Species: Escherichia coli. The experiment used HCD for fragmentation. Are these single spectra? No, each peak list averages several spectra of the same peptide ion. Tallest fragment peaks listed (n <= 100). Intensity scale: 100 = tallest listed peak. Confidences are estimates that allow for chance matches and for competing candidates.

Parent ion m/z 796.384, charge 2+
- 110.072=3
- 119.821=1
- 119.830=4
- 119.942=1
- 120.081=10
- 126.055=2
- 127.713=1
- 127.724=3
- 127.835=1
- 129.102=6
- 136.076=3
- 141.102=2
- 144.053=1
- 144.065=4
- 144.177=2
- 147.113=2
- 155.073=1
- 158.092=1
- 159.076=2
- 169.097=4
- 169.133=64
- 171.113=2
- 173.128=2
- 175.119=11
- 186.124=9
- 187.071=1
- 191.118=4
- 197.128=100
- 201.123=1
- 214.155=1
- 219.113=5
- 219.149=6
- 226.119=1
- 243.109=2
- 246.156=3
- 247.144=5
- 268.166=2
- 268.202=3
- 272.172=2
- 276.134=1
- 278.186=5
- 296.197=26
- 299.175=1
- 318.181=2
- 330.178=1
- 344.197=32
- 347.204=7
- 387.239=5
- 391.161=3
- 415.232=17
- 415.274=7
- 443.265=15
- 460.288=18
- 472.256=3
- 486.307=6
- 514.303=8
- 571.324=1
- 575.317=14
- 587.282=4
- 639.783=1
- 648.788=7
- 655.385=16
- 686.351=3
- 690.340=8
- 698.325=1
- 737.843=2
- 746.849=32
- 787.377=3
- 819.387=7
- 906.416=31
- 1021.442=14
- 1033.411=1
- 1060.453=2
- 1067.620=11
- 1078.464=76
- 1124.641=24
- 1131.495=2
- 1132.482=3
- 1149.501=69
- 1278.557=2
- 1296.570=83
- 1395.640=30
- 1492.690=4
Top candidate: VPVFAGDSEDDITAR
Match confidence: 99%
Other candidates: -
Molecular formula: C68H106N18O26
Matched intensity: 86%
Protein: Phosphoribosylglycinamide formyltransferase (purN, P08179)
Organism: Escherichia coli
Annotation: 197.128 b_2; 1296.570 y_12; 1078.464 y_10; 1149.501 y_11; 169.133 a_2; 746.849 y_14++; 344.197 internal PVF; 906.416 y_8; 1395.640 y_13; 296.197 b_3; 460.288 y_4; 415.232 internal PVFA; 443.265 b_4; 1021.442 y_9; 575.317 y_5; 175.119 y_1; 120.081 F immonium; 514.303 b_5; 690.340 y_6; 347.204 y_3; 415.274 a_4; 819.387 y_7; 648.788 y_12++; 219.149 internal VF-CO; 486.307 a_5; 247.144 internal VF; 219.113 internal FA; 278.186 b_3-H2O; 1492.690 y_14; 191.118 internal FA-CO; 587.282 internal PVFAGD; 246.156 y_2; 686.351 b_7; 1132.482 b_11; 391.161 internal FAGD; 472.256 internal PVFAG; 268.202 a_3; 787.377 p-H2O++; 1278.557 y_12-H2O; 737.843 y_14-H2O++; 318.181 internal VFA; 1060.453 y_10-H2O; 1131.495 y_11-H2O; 330.178 y_3-NH3; 571.324 b_6; 698.325 y_13++; 639.783 y_12-H2O++; 276.134 internal FAG; 158.092 y_1-NH3